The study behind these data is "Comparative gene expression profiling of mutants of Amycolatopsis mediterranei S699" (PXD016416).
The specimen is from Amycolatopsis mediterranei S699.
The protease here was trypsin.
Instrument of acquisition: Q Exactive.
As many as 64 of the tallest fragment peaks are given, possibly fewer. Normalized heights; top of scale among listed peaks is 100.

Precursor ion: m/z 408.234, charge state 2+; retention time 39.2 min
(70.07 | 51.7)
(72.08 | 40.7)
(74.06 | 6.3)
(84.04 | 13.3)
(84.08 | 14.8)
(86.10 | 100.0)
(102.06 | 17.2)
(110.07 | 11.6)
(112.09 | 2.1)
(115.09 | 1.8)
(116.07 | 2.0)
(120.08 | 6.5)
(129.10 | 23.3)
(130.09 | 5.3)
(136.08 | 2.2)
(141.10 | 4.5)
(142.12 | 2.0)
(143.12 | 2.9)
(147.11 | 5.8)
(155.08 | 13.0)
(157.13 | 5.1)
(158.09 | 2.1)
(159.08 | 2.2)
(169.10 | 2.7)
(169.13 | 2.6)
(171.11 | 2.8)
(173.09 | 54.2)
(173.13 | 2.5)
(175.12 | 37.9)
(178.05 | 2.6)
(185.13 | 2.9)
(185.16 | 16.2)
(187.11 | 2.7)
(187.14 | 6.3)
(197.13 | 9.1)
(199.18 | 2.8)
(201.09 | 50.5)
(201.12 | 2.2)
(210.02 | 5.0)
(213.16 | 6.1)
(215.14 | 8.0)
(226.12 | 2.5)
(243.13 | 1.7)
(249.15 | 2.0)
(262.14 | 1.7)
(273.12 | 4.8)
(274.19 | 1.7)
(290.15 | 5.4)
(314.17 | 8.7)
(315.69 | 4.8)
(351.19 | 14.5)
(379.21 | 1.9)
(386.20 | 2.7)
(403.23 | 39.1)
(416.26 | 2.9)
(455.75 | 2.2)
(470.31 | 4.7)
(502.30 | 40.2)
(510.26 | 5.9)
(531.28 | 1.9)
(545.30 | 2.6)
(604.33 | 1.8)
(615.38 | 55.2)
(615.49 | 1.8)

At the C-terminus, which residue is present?
Arginine [R].

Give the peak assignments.
  175.12 y1
  290.15 y2
  403.23 y3
  502.30 y4
  615.38 y5
  201.09 b2
  314.17 b3
  158.09 y1-NH3
  273.12 y2-NH3
  386.20 y3-NH3
  173.09 a2
  185.16 int. LV-CO
  213.16 int. LV
  215.14 int. EL-CO
  243.13 int. EL
  72.08 imm(V)
  84.04 imm(E-H2O)
  86.10 imm(L/I)
  102.06 imm(E)
  112.09 imm(R-NH3)

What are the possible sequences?
AELVLDR
Confidence: fairly confident

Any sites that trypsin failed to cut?
No missed sites.